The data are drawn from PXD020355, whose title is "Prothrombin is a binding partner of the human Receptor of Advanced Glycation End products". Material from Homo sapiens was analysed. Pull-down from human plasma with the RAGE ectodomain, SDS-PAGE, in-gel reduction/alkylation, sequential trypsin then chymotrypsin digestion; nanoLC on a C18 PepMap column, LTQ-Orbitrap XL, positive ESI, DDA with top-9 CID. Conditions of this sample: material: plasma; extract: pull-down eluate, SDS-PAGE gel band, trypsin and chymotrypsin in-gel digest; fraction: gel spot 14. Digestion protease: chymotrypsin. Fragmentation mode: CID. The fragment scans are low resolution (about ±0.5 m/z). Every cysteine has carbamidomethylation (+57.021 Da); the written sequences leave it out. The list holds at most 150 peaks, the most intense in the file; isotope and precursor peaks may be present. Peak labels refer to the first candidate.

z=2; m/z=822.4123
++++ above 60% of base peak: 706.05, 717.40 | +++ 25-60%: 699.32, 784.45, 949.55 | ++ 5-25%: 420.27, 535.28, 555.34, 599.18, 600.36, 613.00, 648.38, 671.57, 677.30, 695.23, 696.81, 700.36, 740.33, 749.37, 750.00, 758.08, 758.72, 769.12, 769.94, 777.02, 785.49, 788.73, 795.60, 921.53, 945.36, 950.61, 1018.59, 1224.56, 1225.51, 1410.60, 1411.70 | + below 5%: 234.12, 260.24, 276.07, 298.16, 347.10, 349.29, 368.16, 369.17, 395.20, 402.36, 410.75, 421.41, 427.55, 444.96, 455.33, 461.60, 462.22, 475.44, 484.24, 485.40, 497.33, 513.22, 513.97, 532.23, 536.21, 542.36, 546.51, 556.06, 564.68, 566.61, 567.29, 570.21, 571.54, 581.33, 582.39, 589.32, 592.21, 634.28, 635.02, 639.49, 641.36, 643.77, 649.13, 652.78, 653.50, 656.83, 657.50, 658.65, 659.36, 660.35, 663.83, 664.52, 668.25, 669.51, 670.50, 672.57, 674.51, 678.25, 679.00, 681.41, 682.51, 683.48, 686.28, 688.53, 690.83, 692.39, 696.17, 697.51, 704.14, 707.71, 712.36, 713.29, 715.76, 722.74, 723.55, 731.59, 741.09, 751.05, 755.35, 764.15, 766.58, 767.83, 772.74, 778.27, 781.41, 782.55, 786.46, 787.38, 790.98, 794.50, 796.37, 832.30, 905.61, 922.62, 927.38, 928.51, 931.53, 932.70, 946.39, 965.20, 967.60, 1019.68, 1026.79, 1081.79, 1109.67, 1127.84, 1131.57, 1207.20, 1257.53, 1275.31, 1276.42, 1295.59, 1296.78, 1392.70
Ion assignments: 234.12 y2 +SK | 420.27 y4 +AD | 535.28 y5 +D | 695.23 y6 +C | 945.36 y8 +IH | 369.17 b3 +VLR | 600.36 b6 +GSS | 699.32 b7 +V | 949.55 b9 +IH | 1224.56 b11 +CD | 613.00 b11²⁺ | 1295.59 b12 +A | 648.38 b12²⁺ | 1410.60 b13 +D | 706.05 b13²⁺ | 749.37 b14²⁺ +S | 677.30 y6-H2O | 927.38 y8-H2O | 681.41 b7-H2O | 794.50 b8-H2O | 784.45 a8 | 921.53 a9 | 421.41 y4 iso1 | 536.21 y5 iso1 | 696.17 y6 iso1 | 700.36 b7 iso1 | 928.51 y8-H2O iso1 | 946.39 y8 iso1 | 950.61 b9 iso1 | 1225.51 b11 iso1 | 1296.78 b12 iso1 | 1411.70 b13 iso1
Best hit: VLRGSSVIHCDADSK (99%)
PTMs: only the fixed ones
Mass error: +0.2 ppm
Share of listed intensity explained: 47%
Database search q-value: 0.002
Protein match: C4b-binding protein alpha chain (C4BPA, P04003)
Protein's organism: Homo sapiens
Observed mass: 1642.810 Da
Cleavage: one end was not made by the enzyme